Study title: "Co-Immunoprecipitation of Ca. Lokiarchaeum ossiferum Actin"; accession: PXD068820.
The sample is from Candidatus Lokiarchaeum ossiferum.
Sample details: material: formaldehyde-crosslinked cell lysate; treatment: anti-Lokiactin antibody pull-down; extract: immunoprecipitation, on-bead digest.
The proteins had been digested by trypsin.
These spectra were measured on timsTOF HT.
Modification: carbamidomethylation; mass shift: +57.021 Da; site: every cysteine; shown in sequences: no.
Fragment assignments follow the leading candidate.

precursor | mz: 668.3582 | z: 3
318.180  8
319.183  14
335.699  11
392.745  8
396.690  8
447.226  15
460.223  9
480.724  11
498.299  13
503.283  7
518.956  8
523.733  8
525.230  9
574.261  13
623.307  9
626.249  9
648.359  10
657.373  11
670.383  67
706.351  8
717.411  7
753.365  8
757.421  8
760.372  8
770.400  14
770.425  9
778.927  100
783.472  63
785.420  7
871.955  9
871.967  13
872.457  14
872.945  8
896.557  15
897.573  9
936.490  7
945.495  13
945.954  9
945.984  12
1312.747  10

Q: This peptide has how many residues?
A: It has 18 residues.

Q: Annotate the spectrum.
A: 318.180 [b3], 335.699 [y6++], 447.226 [b4], 460.223 [PFTN internal], 498.299 [y4], 574.261 [PFTNN internal], 648.359 [y12-NH3++], 670.383 [y6], 770.400 [y14-NH3++], 778.927 [y14++], 783.472 [y7], 871.955 [y16++], 872.457 [y16++ 13C], 896.557 [y8], 936.490 [y17-H2O++], 945.495 [y17++], 1312.747 [y12]

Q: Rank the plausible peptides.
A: IFGEPFTNNSLITATHIK [almost certain]